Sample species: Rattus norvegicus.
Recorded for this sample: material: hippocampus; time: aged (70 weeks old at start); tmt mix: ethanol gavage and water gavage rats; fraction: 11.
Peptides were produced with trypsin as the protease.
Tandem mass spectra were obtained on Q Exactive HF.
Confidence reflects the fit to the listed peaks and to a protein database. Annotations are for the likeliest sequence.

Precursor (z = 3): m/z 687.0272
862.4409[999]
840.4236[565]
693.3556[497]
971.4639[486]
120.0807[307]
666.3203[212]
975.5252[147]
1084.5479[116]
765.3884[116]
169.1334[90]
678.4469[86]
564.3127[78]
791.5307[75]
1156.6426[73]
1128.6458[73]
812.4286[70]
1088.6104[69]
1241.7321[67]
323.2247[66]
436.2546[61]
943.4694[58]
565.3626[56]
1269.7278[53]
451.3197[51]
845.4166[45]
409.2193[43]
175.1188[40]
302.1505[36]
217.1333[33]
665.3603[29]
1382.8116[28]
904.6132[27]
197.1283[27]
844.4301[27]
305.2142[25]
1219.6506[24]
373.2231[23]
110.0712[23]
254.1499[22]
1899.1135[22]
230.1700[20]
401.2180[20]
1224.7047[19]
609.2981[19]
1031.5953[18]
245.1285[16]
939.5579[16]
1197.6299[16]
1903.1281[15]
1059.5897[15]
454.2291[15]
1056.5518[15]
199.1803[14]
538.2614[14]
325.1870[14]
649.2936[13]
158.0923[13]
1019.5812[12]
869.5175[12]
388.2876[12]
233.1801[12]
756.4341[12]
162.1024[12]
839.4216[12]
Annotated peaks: 862.4409 = y8, 840.4236 = b4, 693.3556 = b3, 971.4639 = b5, 120.0807 = Imm-F, 666.3203 = y6, 975.5252 = y9, 1084.5479 = b6, 765.3884 = y7, 169.1334 = internal PV-CO, 564.3127 = b2, 812.4286 = a4, 1088.6104 = y10, 436.2546 = b1, 943.4694 = a5, 845.4166 = y8-NH3, 409.2193 = y3, 175.1188 = y1, 665.3603 = a3, 197.1283 = internal PV, 844.4301 = y8-H2O, 305.2142 = tag ion, 1219.6506 = y11, 254.1499 = internal PVG, 609.2981 = y5, 1197.6299 = b7, 454.2291 = internal PVGAE, 1056.5518 = a6, 538.2614 = y4, 325.1870 = internal PVGA, 649.2936 = y6-NH3, 158.0923 = y1-NH3
ID: [+304.2071]-MQEFMILPVGAESFR
ID confidence: secure, 99%
PTMs: a TMTpro tag on the N-terminus | Precursor error: -0.3 ppm | Matched intensity: 81% | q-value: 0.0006 | From protein: Gamma-enolase (Eno2, P07323) | Organism: Rattus norvegicus | Measured neutral mass: 2058.060 Da | Specificity: one end was not made by the enzyme | Order not shown by the fragments: S13-F14